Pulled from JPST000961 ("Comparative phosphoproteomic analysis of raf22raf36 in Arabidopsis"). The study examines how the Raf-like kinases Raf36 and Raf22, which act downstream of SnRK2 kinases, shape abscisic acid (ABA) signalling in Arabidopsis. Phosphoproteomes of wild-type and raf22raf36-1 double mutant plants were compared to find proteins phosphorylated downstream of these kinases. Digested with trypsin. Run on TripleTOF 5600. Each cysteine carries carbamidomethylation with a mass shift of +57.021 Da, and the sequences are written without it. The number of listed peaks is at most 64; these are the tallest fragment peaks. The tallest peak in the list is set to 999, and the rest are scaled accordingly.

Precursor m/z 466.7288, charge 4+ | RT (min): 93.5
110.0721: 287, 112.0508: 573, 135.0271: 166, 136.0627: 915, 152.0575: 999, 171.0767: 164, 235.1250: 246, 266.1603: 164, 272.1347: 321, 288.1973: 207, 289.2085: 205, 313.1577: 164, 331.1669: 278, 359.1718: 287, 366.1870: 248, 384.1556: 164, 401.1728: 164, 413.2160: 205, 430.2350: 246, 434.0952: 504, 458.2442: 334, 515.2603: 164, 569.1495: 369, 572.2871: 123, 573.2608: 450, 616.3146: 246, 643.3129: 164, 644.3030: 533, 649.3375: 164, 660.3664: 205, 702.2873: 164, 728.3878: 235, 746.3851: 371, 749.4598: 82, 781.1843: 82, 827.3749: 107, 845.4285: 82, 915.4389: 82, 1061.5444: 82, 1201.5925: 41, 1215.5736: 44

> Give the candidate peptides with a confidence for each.
RDSVDETSEVPHVEHK, confident

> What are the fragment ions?
y3 at 413.2160, y5 at 649.3375, y6 at 746.3851, y9 at 1061.5444, b2 at 272.1347, b3 at 359.1718, b4 at 458.2442, b5 at 573.2608, y2-H2O at 266.1603, y6-H2O at 728.3878, a3 at 331.1669, immonium H at 110.0721

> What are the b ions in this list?
b2, b3, b4 and b5.